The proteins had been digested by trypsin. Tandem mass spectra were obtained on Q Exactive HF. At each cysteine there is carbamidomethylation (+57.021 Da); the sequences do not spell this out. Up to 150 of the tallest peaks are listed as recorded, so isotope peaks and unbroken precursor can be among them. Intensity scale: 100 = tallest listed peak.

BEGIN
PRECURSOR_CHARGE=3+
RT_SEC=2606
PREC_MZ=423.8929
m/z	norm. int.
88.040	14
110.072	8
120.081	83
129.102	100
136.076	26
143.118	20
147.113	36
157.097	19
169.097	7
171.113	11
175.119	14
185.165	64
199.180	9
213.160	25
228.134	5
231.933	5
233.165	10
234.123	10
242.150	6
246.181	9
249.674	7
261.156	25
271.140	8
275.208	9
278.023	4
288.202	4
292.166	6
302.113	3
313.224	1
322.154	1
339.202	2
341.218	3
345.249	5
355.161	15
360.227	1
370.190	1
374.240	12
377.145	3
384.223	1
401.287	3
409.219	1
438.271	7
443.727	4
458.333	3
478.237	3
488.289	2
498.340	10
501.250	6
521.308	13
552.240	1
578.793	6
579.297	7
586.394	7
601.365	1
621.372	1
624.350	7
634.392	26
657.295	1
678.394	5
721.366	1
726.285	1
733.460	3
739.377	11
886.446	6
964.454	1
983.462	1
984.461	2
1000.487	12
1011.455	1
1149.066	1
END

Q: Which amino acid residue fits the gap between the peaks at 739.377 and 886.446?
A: Gap 147.069: phenylalanine (F), residue mass 147.068.

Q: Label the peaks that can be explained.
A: 88.04 = D immonium, 120.08 = F immonium, 129.10 = y1-H2O, 136.08 = Y immonium, 143.12 = a2, 147.11 = y1, 171.11 = b2, 271.14 = GVN internal, 275.21 = y2, 370.19 = y5(2+), 377.15 = NFD internal, 384.22 = b4, 438.27 = y3, 443.73 = y6(2+), 578.79 = y9(2+), 579.30 = y9(2+) M+1, 624.35 = y4, 721.37 = y5-H2O, 739.38 = y5, 886.45 = y6, 983.46 = y7-NH3, 1000.49 = y7

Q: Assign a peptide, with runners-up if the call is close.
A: LGVNFDWYKK
Confidence: very strong

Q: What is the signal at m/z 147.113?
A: At m/z 147.113: y1, corresponding to the last residue (K), charge 1+.

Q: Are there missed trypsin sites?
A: 1, after K9.

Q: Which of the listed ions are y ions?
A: y1, y2, y3, y4, y5, y6, y7 and y9.